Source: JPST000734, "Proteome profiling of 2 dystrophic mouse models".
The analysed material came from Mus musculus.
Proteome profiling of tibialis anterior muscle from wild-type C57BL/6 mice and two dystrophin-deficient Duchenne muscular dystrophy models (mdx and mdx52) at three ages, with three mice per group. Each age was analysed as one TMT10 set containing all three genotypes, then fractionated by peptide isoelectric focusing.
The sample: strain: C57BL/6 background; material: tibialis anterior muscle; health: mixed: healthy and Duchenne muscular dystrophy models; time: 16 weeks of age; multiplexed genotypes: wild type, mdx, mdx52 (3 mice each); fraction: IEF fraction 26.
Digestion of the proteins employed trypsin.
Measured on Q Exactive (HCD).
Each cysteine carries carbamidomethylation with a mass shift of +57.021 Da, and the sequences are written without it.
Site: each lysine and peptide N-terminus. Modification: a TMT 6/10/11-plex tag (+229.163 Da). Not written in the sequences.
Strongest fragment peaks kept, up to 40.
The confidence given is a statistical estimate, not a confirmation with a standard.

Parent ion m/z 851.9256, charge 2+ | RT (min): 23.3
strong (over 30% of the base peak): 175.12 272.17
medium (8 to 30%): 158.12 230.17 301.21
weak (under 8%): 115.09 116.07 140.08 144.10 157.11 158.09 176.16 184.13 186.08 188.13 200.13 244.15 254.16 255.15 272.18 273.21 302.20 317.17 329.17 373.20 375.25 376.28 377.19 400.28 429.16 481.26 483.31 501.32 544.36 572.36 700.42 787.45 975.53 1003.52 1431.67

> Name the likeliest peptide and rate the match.
AVTAQSSEPSEDPR - very high, 99%

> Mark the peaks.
[(157.11, "y1-H2O"), (158.09, "y1-NH3"), (175.12, "y1"), (230.17, "tag ion"), (254.16, "y2-H2O"), (255.15, "y2-NH3"), (272.17, "y2"), (273.21, "a1"), (301.21, "b1"), (400.28, "b2"), (429.16, "int. PSED"), (483.31, "b3-H2O"), (501.32, "b3"), (544.36, "a4"), (572.36, "b4"), (700.42, "b5"), (787.45, "b6"), (975.53, "a8"), (1003.52, "b8"), (1431.67, "b12")]

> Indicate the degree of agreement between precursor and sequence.
A theoretical m/z of 851.9259 puts the error at -0.4 ppm.

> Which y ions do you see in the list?
y1 and y2.

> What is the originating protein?
Kinase (Itpkb, B2RXC2), residues 389 to 402.